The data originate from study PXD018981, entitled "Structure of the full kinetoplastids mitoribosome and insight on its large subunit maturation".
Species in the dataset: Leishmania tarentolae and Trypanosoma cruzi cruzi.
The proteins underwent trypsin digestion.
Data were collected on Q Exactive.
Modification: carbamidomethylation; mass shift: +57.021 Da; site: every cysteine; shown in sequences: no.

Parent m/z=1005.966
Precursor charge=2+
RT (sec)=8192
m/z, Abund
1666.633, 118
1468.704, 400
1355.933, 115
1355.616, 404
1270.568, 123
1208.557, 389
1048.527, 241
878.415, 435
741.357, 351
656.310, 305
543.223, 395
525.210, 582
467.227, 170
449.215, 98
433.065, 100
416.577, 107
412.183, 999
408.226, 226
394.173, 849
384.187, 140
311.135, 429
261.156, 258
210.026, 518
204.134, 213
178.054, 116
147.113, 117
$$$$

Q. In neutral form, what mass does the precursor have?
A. Result 2009.917 Da; calc: (m/z − 1.00728) × 2.

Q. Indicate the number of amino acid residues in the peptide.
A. Number of residues: 18.

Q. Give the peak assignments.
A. 147.113 y1; 204.134 y2; 261.156 y3; 311.135 b3; 384.187 a4; 394.173 b4-H2O; 408.226 y4; 412.183 b4; 525.210 b5-H2O; 543.223 b5; 656.310 b6; 741.357 y7; 878.415 y8; 1048.527 y10; 1208.557 y11; 1270.568 b11; 1355.616 y12; 1468.704 y13

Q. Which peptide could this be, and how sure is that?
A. (pyro)-QAQTMLFCGIHGFEFGGK
Posterior probability: 0.99

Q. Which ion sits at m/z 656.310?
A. The ion at m/z 656.310 is b6, corresponding to the first 6 residues (QAQTML), charge 1+.

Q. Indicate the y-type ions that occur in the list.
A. y1, y2, y3, y4, y7, y8, y10, y11, y12 and y13.

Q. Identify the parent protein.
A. Uncharacterized protein (LtaPh_2209500, A0A640KGX4, Leishmania tarentolae), residues 1109 to 1126.